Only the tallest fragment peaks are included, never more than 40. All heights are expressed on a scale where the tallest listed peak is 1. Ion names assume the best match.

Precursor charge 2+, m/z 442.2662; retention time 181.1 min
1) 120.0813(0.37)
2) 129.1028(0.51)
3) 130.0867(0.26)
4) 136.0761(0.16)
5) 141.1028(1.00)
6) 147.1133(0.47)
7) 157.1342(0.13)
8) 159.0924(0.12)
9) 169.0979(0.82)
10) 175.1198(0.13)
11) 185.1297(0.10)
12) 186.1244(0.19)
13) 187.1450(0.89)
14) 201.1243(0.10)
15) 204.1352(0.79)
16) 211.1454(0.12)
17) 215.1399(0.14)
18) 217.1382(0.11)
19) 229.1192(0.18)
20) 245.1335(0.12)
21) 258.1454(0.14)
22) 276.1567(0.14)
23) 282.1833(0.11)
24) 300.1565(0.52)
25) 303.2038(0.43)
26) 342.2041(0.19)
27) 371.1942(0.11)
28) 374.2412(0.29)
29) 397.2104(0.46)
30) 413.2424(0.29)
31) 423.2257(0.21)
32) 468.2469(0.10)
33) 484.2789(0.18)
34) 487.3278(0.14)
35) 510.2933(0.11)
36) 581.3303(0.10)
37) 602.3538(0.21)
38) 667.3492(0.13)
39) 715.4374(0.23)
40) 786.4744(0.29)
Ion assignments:
147.1133,y1
204.1352,y2
303.2038,y3
374.2412,y4
487.3278,y5
602.3538,y6
715.4374,y7
786.4744,y8
169.0979,b2
282.1833,b3
397.2104,b4
510.2933,b5
581.3303,b6
129.1028,y1-H2O
130.0867,y1-NH3
186.1244,y2-H2O
141.1028,a2
157.1342,internal AL-CO
185.1297,internal AL
201.1243,internal LD-CO
229.1192,internal LD
300.1565,internal ALD
342.2041,internal LDI
413.2424,internal ALDI
Sequences that fit:
* PALDIAVGK: 99%
Mods: none | Chemical formula: C40H70N10O12 | Theoretical neutral mass: 882.5175 Da | Precursor mass error: +0.4 ppm | Intensity explained: 71% | Cleavages seen: 8 of 8 | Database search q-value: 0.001 | Neutral mass: 882.518 Da | Residues whose order the peaks leave open: none

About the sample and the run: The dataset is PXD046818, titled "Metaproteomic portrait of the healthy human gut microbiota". Re-analysis of ten public label-free fecal metaproteomics datasets from healthy adults across several countries, aiming to define core and variable gut microbial functions and taxon contributions to metabolic pathways. Results are rank-based or averaged across datasets because preparation and analytical methods differ. Recorded for this sample: organism: human gut metagenome; material: feces; clinical group: healthy. enzyme=trypsin. Spectra were recorded on orbitrap using HCD fragmentation.